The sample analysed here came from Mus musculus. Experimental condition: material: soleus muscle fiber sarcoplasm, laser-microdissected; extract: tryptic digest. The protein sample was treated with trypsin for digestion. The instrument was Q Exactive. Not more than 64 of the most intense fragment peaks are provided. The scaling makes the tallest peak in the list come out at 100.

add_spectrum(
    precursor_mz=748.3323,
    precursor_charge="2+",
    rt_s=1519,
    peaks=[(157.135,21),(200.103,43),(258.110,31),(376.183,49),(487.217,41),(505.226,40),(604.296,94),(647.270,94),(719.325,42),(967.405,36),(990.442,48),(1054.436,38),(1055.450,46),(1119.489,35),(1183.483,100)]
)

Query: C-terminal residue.
Lysine, K.

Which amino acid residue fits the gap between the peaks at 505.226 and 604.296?
Taking the difference yields 99.070, in agreement with valine (V), residue mass 99.068.

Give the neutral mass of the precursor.
From (m/z − 1.00728) × 2 we get 1494.650 Da.

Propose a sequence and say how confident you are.
LAQESTM(ox)DVENDK
Confidence: secure, 99%

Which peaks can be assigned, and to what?
- a2+, 157.135
- AQ internal, 200.103
- QE internal, 258.110
- y3+, 376.183
- y4-H2O+, 487.217
- y4+, 505.226
- y5+, 604.296
- y11-H2O++, 647.270
- y6+, 719.325
- y8+, 967.405
- y9-CH4SO+, 990.442
- y9+, 1054.436
- y10-CH4SO+, 1119.489
- y10+, 1183.483

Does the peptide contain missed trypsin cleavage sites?
Missed cleavages: none.

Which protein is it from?
Myosin-1 (Myh1, Q5SX40), residues 1068 to 1080.